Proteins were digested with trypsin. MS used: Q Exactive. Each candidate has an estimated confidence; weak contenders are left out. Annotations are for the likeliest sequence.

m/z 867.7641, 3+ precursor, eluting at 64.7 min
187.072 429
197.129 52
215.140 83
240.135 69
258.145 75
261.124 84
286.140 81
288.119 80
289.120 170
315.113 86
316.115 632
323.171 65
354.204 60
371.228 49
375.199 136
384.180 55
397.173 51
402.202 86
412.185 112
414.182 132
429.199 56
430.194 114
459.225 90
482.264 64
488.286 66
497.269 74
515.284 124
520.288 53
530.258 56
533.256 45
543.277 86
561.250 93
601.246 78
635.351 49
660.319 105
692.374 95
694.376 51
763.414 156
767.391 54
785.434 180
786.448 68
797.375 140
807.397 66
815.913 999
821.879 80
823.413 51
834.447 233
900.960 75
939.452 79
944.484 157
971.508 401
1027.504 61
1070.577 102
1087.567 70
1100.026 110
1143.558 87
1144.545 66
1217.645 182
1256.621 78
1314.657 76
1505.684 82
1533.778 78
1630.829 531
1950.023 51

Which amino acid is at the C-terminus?
The residue is lysine (K).

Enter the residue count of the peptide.
26 residues.

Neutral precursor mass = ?
Using (m/z − 1.00728) × 3, the mass is 2600.270 Da.

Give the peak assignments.
375.199 = y4+, 488.286 = y5+ +I, 635.351 = y6+ +F, 692.374 = y7+ +G, 763.414 = y8+ +A, 834.447 = y9+ +A, 971.508 = y10+ +H, 1070.577 = y11+ +V, 1217.645 = y12+ +F, 1533.778 = y15+ +GC(cam)V, 767.391 = y15++, 1630.829 = y16+ +P, 815.913 = y16++, 900.960 = y18++ +GI, 944.484 = y19++ +S, 187.072 = b2+ +DA, 316.115 = b3+ +E, 429.199 = b4+ +L, 601.246 = b6+ +DG, 807.397 = y16-NH3++, 288.119 = a3+, 240.135 = GIS-H2O internal, 258.145 = GIS internal, 286.140 = LDG internal, 315.113 = PGC(cam) internal, 371.228 = ISGI internal, 414.182 = PGC(cam)V internal, 561.250 = PGC(cam)VF internal, 660.319 = PGC(cam)VFV internal

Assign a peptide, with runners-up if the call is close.
DAELDGISGIPGC(cam)VFVHAAGFIGGNK [99%]